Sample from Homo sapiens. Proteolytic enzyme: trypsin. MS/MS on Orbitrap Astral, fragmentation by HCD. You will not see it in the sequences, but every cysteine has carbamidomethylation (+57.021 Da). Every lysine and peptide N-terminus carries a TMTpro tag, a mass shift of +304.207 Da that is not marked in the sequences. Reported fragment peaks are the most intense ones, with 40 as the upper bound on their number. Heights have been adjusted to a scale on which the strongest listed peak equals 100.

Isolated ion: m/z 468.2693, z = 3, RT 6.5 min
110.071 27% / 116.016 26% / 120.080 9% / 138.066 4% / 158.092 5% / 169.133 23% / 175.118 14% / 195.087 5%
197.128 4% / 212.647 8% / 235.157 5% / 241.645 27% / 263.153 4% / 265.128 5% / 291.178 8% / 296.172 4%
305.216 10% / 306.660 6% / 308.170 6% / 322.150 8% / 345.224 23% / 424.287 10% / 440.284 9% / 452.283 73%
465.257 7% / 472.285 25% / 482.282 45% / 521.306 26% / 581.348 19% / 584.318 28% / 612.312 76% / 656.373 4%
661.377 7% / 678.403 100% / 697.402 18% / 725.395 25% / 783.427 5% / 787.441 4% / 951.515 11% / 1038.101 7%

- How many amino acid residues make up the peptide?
  Its length is 9 residues.

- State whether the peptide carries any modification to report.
  No, nothing to report.

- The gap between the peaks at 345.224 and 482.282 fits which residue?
  The gap amounts to 137.058; the matching residue is histidine (H) at residue mass 137.059.

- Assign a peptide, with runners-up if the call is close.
  FCIPVHGIR (secure)

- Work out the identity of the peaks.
  110.071  immonium H
120.080  immonium F
158.092  y1-NH3
169.133  int(PV-CO)
175.118  y1
195.087  int(HG)
197.128  int(PV)
241.645  y4^2
291.178  y5^2
305.216  intact tag
308.170  int(HGI)
345.224  y3
424.287  a1
452.283  b1
465.257  y4-NH3
482.282  y4
581.348  y5
584.318  a2
612.312  b2
661.377  y6-NH3
678.403  y6
697.402  a3
725.395  b3
951.515  y8